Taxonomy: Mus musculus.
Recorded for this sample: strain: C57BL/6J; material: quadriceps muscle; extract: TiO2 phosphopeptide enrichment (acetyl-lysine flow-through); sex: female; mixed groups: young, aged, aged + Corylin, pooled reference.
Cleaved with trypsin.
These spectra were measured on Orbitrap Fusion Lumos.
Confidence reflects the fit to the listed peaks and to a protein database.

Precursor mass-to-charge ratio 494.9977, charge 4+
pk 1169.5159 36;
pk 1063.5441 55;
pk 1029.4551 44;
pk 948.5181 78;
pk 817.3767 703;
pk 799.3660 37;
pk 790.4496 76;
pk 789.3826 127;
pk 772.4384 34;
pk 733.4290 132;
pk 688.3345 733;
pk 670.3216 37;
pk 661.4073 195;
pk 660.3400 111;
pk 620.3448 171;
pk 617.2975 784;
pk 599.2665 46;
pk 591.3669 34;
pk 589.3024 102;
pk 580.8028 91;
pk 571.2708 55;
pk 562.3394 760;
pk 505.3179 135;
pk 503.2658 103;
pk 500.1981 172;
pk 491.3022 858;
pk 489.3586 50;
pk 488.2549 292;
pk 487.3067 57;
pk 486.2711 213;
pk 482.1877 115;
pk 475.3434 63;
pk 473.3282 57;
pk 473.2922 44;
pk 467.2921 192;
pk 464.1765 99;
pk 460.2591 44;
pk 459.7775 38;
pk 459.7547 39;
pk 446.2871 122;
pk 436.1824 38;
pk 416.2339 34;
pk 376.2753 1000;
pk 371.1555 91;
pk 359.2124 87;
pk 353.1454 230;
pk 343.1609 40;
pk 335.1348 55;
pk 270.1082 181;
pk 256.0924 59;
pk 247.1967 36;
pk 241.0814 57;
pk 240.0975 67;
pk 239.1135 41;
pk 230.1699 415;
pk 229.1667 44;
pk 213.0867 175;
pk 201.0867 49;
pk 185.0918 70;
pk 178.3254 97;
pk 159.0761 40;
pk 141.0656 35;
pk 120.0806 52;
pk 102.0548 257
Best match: (tmt)-EEQ(deam)AEPDGTEVADK(tmt)
P(correct): 0.99
PTMs: a TMT 6/10/11-plex tag on the N-terminus, deamidation on Q3 and a TMT 6/10/11-plex tag on K14; Calculated monoisotopic mass: 1975.9628 Da; Bonds covered: 12 of 13; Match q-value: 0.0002
Peaks accounted for: 376.2753 y1, 491.3022 y2, 617.2975 b3, 562.3394 y3, 688.3345 b4, 817.3767 b5, 230.1699 whole tag, 488.2549 b2, 102.0548 imm E, 661.4073 y4, 270.1082 internal PDG, 213.0867 internal PD, 500.1981 internal PDGTE, 789.3826 a5, 660.3400 a4, 589.3024 a3, 371.1555 internal PDGT, 580.8028 y9^2+, 359.2124 b1, 948.5181 y7, 790.4496 y5, 185.0918 internal PD-CO, 1063.5441 y8, 201.0867 internal Q(deam)A, 599.2665 internal PDGTEV, 473.2922 y2-H2O, 1029.4551 b7, 460.2591 a2, 159.0761 internal GT, 799.3660 b5-H2O, 670.3216 b4-H2O, 1169.5159 b9-H2O, 141.0656 internal GT-H2O, 772.4384 y5-H2O